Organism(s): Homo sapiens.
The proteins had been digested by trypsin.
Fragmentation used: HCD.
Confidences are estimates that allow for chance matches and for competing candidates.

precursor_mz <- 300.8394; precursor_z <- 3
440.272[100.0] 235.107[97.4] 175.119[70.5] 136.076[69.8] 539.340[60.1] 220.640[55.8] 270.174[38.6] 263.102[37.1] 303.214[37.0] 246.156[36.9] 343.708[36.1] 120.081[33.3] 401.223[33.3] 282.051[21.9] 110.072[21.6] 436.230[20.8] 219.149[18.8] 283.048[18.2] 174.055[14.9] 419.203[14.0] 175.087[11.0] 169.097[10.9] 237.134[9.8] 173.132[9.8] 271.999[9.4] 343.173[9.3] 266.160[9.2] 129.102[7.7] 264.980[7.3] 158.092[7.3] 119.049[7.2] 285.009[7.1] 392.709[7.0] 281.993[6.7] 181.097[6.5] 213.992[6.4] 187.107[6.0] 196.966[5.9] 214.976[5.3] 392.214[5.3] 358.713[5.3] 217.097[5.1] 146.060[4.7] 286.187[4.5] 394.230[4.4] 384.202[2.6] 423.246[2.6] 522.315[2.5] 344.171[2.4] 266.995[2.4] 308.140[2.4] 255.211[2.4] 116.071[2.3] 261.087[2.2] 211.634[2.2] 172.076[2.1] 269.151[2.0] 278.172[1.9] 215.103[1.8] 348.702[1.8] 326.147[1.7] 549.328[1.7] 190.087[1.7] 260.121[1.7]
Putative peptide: VDFVHKR 99%
Molecular formula: C41H65N13O10; Theoretical neutral mass: 899.4977 Da; Share of listed intensity explained: 64%; Organism: Homo sapiens; Observed mass: 899.496 Da
Ion assignments:
- 440.272: y3
- 235.107: int(DF-CO)
- 175.119: y1
- 539.340: y4
- 220.640: y3++
- 270.174: y4++
- 263.102: int(DF)
- 303.214: y2
- 343.708: y5++
- 120.081: Imm-F
- 401.223: y6++
- 110.072: Imm-H
- 237.134: int(VH)
- 266.160: int(HK)
- 158.092: y1-NH3
- 392.709: y6-NH3++
- 187.107: a2
- 392.214: y6-H2O++
- 286.187: y2-NH3
- 384.202: int(FVH)
- 423.246: y3-NH3
- 522.315: y4-NH3
- 215.103: b2